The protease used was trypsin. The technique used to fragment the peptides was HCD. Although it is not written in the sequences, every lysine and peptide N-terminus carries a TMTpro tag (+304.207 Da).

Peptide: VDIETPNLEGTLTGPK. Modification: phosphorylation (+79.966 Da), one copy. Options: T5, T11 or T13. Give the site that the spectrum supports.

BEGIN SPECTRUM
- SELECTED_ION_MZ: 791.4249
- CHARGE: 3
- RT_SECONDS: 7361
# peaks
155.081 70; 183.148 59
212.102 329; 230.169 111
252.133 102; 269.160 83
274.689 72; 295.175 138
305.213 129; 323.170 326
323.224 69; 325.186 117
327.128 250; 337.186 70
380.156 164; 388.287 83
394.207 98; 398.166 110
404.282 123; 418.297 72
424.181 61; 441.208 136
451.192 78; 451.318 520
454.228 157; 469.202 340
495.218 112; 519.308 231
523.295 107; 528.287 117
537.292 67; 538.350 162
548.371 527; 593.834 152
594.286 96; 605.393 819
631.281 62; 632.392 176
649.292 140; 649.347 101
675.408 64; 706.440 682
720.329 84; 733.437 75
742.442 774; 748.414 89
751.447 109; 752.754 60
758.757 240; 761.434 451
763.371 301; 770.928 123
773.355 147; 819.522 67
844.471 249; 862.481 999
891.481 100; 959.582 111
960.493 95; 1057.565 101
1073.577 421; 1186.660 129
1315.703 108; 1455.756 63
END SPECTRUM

Fits T11, not T13: y4 at 706.440 and y5 at 819.522. The assignment to T11 agrees with b5 at 862.481, b7 at 1073.577 and b8 at 1186.660, while the assignment to T5 does not. The modification sits at T11, so the peptide is VDIETPNLEGT(+79.97)LTGPK.

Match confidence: 0.99
Peak labels:
| m/z | ion |
|---|---|
| 155.081 | internal GP |
| 212.102 | internal PN |
| 274.689 | y2(2+) |
| 305.213 | tag ion |
| 325.186 | internal PNL |
| 404.282 | b1 |
| 451.318 | y1 |
| 454.228 | internal PNLE |
| 519.308 | b2 |
| 548.371 | y2 |
| 605.393 | y3 |
| 632.392 | b3 |
| 706.440 | y4 |
| 733.437 | a4 |
| 758.757 | precursor-H3PO4(3+) |
| 761.434 | b4 |
| 819.522 | y5 |
| 844.471 | b5-H2O |
| 862.481 | b5 |
| 959.582 | y7-H3PO4 |
| 1057.565 | y7 |
| 1073.577 | b7 |
| 1186.660 | b8 |
| 1315.703 | b9 |
| 1455.756 | b11-H3PO4 |